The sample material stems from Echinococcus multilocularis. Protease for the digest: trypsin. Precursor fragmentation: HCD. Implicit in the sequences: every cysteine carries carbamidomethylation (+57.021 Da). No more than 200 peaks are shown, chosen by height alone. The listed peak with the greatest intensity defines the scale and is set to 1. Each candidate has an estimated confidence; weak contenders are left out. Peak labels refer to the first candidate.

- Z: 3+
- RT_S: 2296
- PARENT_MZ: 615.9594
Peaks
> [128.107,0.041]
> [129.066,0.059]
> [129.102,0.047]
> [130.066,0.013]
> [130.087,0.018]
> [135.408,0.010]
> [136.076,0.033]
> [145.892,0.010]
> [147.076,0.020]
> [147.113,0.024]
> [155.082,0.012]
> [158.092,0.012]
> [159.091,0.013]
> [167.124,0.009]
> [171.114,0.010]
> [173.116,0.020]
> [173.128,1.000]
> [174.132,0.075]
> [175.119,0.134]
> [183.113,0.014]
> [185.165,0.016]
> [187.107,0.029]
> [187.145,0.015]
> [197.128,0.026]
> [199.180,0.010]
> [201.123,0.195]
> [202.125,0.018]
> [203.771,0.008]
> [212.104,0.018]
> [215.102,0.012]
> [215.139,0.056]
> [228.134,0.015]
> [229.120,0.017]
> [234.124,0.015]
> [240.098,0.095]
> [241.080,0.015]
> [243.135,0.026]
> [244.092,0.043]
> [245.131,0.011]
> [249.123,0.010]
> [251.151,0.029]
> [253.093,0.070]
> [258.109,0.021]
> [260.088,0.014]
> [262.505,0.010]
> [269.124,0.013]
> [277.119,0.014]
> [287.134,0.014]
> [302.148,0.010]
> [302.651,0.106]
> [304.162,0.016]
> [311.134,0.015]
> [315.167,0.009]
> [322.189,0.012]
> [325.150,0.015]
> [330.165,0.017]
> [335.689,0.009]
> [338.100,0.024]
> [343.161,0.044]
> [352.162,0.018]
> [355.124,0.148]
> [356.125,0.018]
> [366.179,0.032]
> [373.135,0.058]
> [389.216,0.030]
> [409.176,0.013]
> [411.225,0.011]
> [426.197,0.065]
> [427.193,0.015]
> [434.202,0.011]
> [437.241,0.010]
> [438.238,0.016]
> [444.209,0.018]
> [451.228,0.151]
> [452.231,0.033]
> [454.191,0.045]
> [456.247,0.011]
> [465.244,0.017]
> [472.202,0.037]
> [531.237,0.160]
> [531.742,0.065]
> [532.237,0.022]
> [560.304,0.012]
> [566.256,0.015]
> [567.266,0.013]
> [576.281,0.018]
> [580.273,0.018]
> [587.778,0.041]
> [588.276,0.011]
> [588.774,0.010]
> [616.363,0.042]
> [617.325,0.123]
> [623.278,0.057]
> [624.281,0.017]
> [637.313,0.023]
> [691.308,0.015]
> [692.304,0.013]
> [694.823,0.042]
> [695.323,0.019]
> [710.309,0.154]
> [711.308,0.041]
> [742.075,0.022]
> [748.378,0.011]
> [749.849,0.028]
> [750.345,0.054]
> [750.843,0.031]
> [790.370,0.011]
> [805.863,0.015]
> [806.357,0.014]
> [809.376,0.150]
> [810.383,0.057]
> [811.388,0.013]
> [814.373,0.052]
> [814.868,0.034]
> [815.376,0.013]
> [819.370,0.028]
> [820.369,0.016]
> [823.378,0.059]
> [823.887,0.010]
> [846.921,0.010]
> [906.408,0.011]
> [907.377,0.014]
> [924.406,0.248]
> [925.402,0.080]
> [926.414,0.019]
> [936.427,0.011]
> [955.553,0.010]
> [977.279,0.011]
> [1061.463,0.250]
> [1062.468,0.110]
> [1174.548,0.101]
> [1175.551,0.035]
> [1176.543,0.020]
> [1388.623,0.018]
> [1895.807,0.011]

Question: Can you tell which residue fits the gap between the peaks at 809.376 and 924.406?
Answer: The observed gap, 115.030, agrees with the residue mass of aspartate (D), 115.027.

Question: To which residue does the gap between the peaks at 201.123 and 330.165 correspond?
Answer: Between the peaks lies a gap of 129.042, matching glutamate (E), for which the residue mass is 129.043.

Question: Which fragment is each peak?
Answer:
| m/z | ion |
|---|---|
| 158.092 | y1-NH3 |
| 173.128 | a2 |
| 174.132 | a2 iso1 |
| 175.119 | y1 |
| 183.113 | b2-H2O |
| 187.107 | int. VS |
| 201.123 | b2 |
| 202.125 | b2 iso1 |
| 215.102 | int. DV |
| 215.139 | int. LE-CO |
| 240.098 | int. EQ-H2O |
| 243.135 | int. LE |
| 244.092 | int. QD |
| 249.123 | int. FE-CO |
| 251.151 | int. IH |
| 253.093 | int. HD |
| 258.109 | int. EQ |
| 260.088 | int. SGD |
| 277.119 | int. FE |
| 287.134 | y2-NH3 |
| 304.162 | y2 |
| 330.165 | b3 |
| 343.161 | int. QDV |
| 352.162 | int. HDV |
| 355.124 | int. EQD-H2O |
| 356.125 | int. EQD-H2O iso1 |
| 366.179 | int. IHD |
| 373.135 | int. EQD |
| 434.202 | y3-NH3 |
| 451.228 | y3 |
| 452.231 | y3 iso1 |
| 454.191 | y8-NH3²⁺ |
| 456.247 | int. QDVI |
| 465.244 | int. DVIH |
| 472.202 | int. EQDV |
| 531.237 | y9²⁺ |
| 531.742 | y9²⁺ iso1 |
| 566.256 | y4 |
| 587.778 | y10²⁺ |
| 588.276 | y10²⁺ iso1 |
| 588.774 | y10²⁺ iso2 |
| 623.278 | y5 |
| 624.281 | y5 iso1 |
| 637.313 | y11²⁺ |
| 694.823 | y12²⁺ |
| 695.323 | y12²⁺ iso1 |
| 710.309 | y6 |
| 711.308 | y6 iso1 |
| 749.849 | y13-H2O²⁺ |
| 750.345 | y13-NH3²⁺ |
| 750.843 | y13-NH3²⁺ iso1 |
| 809.376 | y7 |
| 810.383 | y7 iso1 |
| 811.388 | y7 iso2 |
| 814.373 | y14-H2O²⁺ |
| 814.868 | y14-H2O²⁺ iso1 |
| 815.376 | y14-H2O²⁺ iso2 |
| 823.378 | y14²⁺ |
| 823.887 | y14²⁺ iso1 |
| 907.377 | y8-NH3 |
| 924.406 | y8 |
| 925.402 | y8 iso1 |
| 1061.463 | y9 |
| 1062.468 | y9 iso1 |
| 1174.548 | y10 |
| 1175.551 | y10 iso1 |

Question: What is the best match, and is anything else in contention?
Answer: SLEQDVIHDVSGDFER
Conf.: 99%
Competing matches: none found

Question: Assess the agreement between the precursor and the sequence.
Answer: From the calculated m/z, 615.9586, an error of +1.2 ppm follows.

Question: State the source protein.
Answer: Annexin (EmuJ_000244000, A0A087W210), residues 139 to 154.

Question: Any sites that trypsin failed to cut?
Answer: There are none.

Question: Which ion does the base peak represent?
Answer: Peak at m/z 173.128, assigned a2: the first 2 residues (SL), charge 1+, minus CO.